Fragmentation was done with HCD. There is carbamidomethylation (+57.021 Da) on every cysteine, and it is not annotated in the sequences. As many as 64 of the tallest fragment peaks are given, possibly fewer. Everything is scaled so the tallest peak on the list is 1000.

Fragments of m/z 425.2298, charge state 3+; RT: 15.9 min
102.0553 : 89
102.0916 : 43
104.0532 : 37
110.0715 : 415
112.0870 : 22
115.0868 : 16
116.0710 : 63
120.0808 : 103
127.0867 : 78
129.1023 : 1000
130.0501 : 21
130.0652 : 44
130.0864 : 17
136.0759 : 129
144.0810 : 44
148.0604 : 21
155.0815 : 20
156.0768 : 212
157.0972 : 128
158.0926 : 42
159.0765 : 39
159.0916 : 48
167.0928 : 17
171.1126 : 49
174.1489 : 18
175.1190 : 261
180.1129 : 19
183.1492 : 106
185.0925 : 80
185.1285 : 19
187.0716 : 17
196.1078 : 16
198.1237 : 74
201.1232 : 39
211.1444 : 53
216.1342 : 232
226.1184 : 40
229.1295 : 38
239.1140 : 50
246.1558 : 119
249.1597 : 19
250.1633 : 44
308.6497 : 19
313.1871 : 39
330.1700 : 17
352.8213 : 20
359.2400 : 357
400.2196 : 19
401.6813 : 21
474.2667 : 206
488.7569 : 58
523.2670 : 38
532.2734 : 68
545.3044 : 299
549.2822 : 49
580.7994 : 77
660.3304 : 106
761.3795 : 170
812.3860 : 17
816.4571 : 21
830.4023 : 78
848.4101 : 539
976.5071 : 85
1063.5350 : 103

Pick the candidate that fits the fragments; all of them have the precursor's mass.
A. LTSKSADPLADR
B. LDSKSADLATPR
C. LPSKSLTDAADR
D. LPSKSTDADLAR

(D)

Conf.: confident, 99%
What each peak is:
y1 +R: 175.1190
y2 +A: 246.1558
y3 +L: 359.2400
y4 +D: 474.2667
y5 +A: 545.3044
y6 +D: 660.3304
y7 +T: 761.3795
y8 +S: 848.4101
y9 +K: 976.5071
y9^2: 488.7569
y10 +S: 1063.5350
y10^2: 532.2734
y11^2 +P: 580.7994
b2 +LP: 211.1444
y1-NH3: 158.0926
y2-NH3: 229.1295
y8-H2O: 830.4023
y10-H2O^2: 523.2670
a2: 183.1492
PS-CO internal: 157.0972
DA-CO internal: 159.0765
PS internal: 185.0925
LA internal: 185.1285
DA internal: 187.0716
SK-H2O internal: 198.1237
SK internal: 216.1342
PSK internal: 313.1871
PSKS internal: 400.2196
imm. R-NH3: 112.0870